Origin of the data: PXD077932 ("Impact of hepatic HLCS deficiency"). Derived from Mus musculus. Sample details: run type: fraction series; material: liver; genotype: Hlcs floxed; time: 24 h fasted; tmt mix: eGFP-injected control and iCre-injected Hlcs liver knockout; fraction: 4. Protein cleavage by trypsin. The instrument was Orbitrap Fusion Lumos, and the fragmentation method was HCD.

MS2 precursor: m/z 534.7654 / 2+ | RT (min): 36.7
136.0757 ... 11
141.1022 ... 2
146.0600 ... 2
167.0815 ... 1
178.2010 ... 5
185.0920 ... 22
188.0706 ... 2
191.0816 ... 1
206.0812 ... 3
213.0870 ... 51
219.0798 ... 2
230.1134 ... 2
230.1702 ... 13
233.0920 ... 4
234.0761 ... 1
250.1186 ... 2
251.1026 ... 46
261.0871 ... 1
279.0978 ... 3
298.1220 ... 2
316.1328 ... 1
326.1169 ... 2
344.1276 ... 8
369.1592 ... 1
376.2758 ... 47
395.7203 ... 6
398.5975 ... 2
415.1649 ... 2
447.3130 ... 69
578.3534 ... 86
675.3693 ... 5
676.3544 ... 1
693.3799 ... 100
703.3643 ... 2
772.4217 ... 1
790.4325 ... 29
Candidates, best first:
1. DYPDMAK[+229.1629] (99%)
PTMs: a TMT 6/10/11-plex tag on K7
Theoretical neutral mass: 1067.5160 Da
Matched intensity: 93%
From protein: Sterol carrier protein 2 (Scp2, P32020)
Residues whose order the peaks leave open: D1-Y2
Identified fragments:
136.08	immonium Y
185.09	int(PD-28)
213.09	int(PD)
230.17	tag ion
251.10	a(2)
261.09	b(2)-18
279.10	b(2)
344.13	int(PDM)
376.28	y(1)
395.72	y(5)^2
415.16	int(PDMA)
447.31	y(2)
578.35	y(3)
675.37	y(4)-18
676.35	y(4)-17
693.38	y(4)
772.42	y(5)-18
790.43	y(5)